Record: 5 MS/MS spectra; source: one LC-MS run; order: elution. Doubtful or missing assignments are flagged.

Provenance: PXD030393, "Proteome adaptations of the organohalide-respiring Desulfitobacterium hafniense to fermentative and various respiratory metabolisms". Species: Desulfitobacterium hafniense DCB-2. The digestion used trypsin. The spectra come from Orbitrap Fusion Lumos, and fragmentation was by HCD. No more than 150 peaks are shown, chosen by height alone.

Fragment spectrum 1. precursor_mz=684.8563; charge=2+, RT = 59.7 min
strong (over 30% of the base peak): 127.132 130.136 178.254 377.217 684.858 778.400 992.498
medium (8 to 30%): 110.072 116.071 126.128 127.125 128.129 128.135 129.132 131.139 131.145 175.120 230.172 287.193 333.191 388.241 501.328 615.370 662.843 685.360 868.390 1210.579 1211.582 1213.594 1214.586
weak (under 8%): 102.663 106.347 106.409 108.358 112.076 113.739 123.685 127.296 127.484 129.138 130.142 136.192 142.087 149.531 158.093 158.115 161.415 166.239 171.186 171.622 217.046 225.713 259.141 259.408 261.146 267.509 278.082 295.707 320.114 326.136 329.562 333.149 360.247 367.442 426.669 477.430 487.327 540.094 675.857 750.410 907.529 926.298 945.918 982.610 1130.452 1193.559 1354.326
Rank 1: (tmt)-GTIGGM(diox)VDTTR
Est. probability: 90%
Ions assigned: reporter = 126.128 | reporter = 127.125 | reporter = 127.132 | reporter = 128.129 | reporter = 128.135 | reporter = 129.132 | reporter = 129.138 | reporter = 130.136 | reporter = 130.142 | reporter = 131.139 | reporter = 131.145 | y1-NH3 = 158.093 | y1 = 175.120 | whole tag = 230.172 | y2-NH3 = 259.141 | int GGM(diox) = 278.082 | b1 = 287.193 | a2 = 360.247 | y3 = 377.217 | b2 = 388.241 | b3 = 501.328 | b5 = 615.370 | parent-H2O++ = 675.857 | parent++ = 684.858 | parent++ isotope = 685.360 | a6 = 750.410 | b6 = 778.400 | y8 = 868.390 | b8 = 992.498

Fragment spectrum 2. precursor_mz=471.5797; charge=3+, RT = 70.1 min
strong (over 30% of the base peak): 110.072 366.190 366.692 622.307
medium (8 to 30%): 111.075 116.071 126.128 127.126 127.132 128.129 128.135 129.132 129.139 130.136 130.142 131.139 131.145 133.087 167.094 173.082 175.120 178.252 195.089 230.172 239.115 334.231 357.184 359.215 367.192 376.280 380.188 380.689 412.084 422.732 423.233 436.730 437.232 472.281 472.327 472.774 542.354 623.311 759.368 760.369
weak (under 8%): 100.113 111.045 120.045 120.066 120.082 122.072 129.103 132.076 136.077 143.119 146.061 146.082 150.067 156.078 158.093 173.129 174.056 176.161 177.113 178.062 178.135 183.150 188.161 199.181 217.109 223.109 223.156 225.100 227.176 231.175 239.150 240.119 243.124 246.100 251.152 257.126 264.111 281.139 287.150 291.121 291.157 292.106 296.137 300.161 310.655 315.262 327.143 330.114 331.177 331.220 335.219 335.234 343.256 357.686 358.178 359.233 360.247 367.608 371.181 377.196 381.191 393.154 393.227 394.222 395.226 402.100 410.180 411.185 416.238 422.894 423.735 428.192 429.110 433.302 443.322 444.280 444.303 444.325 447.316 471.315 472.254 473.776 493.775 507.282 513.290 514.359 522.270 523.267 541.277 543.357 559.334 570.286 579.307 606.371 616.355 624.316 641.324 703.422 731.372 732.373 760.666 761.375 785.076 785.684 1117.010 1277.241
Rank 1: (tmt)-SW(kyn)DHLINGHT
Est. probability: 90%
Ions assigned: imm H = 110.072 | imm H isotope = 111.075 | y1 = 120.066 | reporter = 126.128 | reporter = 127.126 | reporter = 127.132 | reporter = 128.129 | reporter = 128.135 | reporter = 129.132 | reporter = 129.139 | reporter = 130.136 | reporter = 130.142 | reporter = 131.139 | reporter = 131.145 | whole tag = 230.172 | whole tag isotope = 231.175 | y2-H2O = 239.115 | y2-H2O isotope = 240.119 | y2 = 257.126 | y3-H2O = 296.137 | b4-H2O++ = 371.181 | b4++ = 380.188 | b4++ isotope = 380.689 | b4++ 2nd isotope = 381.191 | y4-H2O = 410.180 | y4-H2O isotope = 411.185 | y4 = 428.192 | b5++ = 436.730 | b5++ isotope = 437.232 | b2 = 507.282 | y5-H2O = 523.267 | y5 = 541.277 | b3 = 622.307 | b3 isotope = 623.311 | b3 2nd isotope = 624.316 | a4 = 731.372 | b4 = 759.368 | b4 isotope = 760.369 | b4 2nd isotope = 761.375

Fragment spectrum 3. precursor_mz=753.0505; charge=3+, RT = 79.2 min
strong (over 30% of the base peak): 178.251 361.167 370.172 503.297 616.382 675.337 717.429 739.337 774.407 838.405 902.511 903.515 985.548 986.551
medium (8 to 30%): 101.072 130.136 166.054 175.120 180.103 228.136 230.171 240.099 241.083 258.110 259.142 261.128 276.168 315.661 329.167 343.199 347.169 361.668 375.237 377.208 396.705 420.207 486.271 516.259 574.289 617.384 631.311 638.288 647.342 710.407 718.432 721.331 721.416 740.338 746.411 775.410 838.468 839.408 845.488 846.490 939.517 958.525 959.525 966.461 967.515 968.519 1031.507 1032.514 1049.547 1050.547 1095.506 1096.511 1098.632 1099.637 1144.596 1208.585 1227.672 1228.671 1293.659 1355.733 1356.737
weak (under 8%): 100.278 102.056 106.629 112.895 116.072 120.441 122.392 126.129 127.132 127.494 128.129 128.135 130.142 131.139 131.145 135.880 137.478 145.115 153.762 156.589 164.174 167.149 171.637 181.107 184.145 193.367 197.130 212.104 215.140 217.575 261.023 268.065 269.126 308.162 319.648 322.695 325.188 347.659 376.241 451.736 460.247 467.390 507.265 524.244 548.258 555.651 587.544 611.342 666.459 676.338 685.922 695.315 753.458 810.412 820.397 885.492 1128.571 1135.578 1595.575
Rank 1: (tmt)-MM(diox)NTVQEIM(ox)GQTLQVTR
Est. probability: 60%
Close rivals: (tmt)-M(diox)MNTVQEIM(ox)GQTLQVTR (30%)
Too few site-determining ions to place the modification firmly.
Ions assigned (top candidate): imm Q = 101.072 | imm E = 102.056 | reporter = 126.129 | reporter = 127.132 | reporter = 128.129 | reporter = 128.135 | reporter = 130.136 | reporter = 130.142 | reporter = 131.139 | reporter = 131.145 | y1 = 175.120 | whole tag = 230.171 | y2-NH3 = 259.142 | y2 = 276.168 | int QTL-H2O = 325.188 | int QTL = 343.199 | y3 = 375.237 | y3 isotope = 376.241 | y4-NH3 = 486.271 | y4 = 503.297 | b2 = 524.244 | y5 = 616.382 | y5 isotope = 617.384 | b3 = 638.288 | y6 = 717.429 | y6 isotope = 718.432 | b4-H2O = 721.331 | b4 = 739.337 | b4 isotope = 740.338 | a5 = 810.412 | b5-H2O = 820.397 | b5 = 838.405 | b5 isotope = 839.408 | y7 = 845.488 | y7 isotope = 846.490 | y8-NH3 = 885.492 | y8 = 902.511 | y8 isotope = 903.515 | b6 = 966.461 | y9-CH4SO = 985.548 | y9-CH4SO isotope = 986.551 | y9 = 1049.547 | y9 isotope = 1050.547 | b7 = 1095.506 | b7 isotope = 1096.511 | y10-CH4SO = 1098.632 | y10-CH4SO isotope = 1099.637 | b8 = 1208.585 | y11-CH4SO = 1227.672 | y11-CH4SO isotope = 1228.671 | y12-CH4SO = 1355.733 | y12-CH4SO isotope = 1356.737

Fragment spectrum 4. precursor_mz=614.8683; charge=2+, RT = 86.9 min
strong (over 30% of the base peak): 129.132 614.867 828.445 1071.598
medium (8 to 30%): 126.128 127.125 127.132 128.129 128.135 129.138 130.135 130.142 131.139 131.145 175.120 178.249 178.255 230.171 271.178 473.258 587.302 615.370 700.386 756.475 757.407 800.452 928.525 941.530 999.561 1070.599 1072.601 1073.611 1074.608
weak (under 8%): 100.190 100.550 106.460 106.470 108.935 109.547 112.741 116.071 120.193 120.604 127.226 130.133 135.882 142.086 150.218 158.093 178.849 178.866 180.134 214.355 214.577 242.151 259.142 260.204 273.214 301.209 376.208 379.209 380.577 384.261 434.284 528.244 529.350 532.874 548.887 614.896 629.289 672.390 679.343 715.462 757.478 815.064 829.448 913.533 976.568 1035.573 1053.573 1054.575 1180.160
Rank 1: (tmt)-AGDNIGALLR
Est. probability: 99%
Ions assigned: reporter = 126.128 | reporter = 127.125 | reporter = 127.132 | reporter = 128.129 | reporter = 128.135 | reporter = 129.132 | reporter = 129.138 | reporter = 130.133 | reporter = 130.135 | reporter = 130.142 | reporter = 131.139 | reporter = 131.145 | y1-NH3 = 158.093 | y1 = 175.120 | whole tag = 230.171 | int IGA = 242.151 | y2-NH3 = 271.178 | a1 = 273.214 | b1 = 301.209 | y3-NH3 = 384.261 | b3 = 473.258 | y5 = 529.350 | b4 = 587.302 | parent++ = 614.867 | parent++ isotope = 615.370 | a5 = 672.390 | b5 = 700.386 | y7 = 756.475 | b6 = 757.407 | y7 isotope = 757.478 | a7 = 800.452 | b7 = 828.445 | b7 isotope = 829.448 | a8 = 913.533 | y9 = 928.525 | b8 = 941.530

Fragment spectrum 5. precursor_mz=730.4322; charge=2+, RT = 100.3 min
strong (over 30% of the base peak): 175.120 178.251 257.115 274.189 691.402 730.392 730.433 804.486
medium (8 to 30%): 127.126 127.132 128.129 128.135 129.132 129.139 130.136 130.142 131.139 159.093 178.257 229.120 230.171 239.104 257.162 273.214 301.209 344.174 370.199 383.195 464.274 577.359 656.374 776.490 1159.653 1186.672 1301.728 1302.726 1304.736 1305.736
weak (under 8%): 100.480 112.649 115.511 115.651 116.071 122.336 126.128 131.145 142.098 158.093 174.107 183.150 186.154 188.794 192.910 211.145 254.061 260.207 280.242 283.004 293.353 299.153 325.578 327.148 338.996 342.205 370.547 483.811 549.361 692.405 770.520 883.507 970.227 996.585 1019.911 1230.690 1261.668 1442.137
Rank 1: (tmt)-AYLNIPLGDVR
Est. probability: 99%
Ions assigned: reporter = 126.128 | reporter = 127.126 | reporter = 127.132 | reporter = 128.129 | reporter = 128.135 | reporter = 129.132 | reporter = 129.139 | reporter = 130.136 | reporter = 130.142 | reporter = 131.139 | reporter = 131.145 | y1-NH3 = 158.093 | y1 = 175.120 | int IP-CO = 183.150 | int IP = 211.145 | whole tag = 230.171 | y2-NH3 = 257.162 | a1 = 273.214 | y2 = 274.189 | b1 = 301.209 | int PLGD = 383.195 | b2 = 464.274 | a3 = 549.361 | b3 = 577.359 | y6 = 656.374 | b4 = 691.402 | b4 isotope = 692.405 | parent++ = 730.433 | a5 = 776.490 | b5 = 804.486 | y8 = 883.507 | y9 = 996.585 | y10 = 1159.653 | b9 = 1186.672